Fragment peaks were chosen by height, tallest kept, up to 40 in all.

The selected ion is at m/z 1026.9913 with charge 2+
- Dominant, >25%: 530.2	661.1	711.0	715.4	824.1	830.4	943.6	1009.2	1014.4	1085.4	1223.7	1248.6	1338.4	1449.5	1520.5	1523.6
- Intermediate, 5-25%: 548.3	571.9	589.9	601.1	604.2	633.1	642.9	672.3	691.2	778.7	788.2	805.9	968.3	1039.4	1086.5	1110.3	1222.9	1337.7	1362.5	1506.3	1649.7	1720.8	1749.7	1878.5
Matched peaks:
m/z 530.2: y4
m/z 601.1: y5
m/z 604.2: b6
m/z 691.2: b7
m/z 715.4: y6
m/z 788.2: b8-NH3
m/z 830.4: y7
m/z 943.6: y8
m/z 968.3: b9
m/z 1014.4: y9
m/z 1039.4: b10
m/z 1085.4: y10
m/z 1086.5: y10 iso1
m/z 1110.3: b11
m/z 1223.7: b12
m/z 1248.6: y11
m/z 1338.4: b13
m/z 1362.5: y12
m/z 1449.5: y13
m/z 1520.5: y14
m/z 1523.6: b15
m/z 1649.7: y15
m/z 1720.8: y16
m/z 1749.7: b17
m/z 1878.5: b18
Plausible peptides: {"KGFAEASNYAAIDNAPEER": "99%"}
Calculated mass: 2051.9548 Da; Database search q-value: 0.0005; From protein: Elongation factor Tu (tuf, A0A2T5IP87); Residues: 39-57; Organism: Trichococcus patagoniensis; Observed mass: 2051.968 Da; Order not shown by the fragments: K1-F3, P16-E17

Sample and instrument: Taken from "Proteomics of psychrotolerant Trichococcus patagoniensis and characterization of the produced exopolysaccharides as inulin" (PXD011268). Origin (species): Trichococcus patagoniensis. Conditions of this sample: strain: DSM 18806T; material: cells; treatment: growth at 30 °C; extract: French press lysate, in-gel tryptic digest; fraction: gel slice d. enzyme=trypsin. Data were collected with CID fragmentation on LTQ Orbitrap. MS2 resolution: low (0.5 m/z tolerance).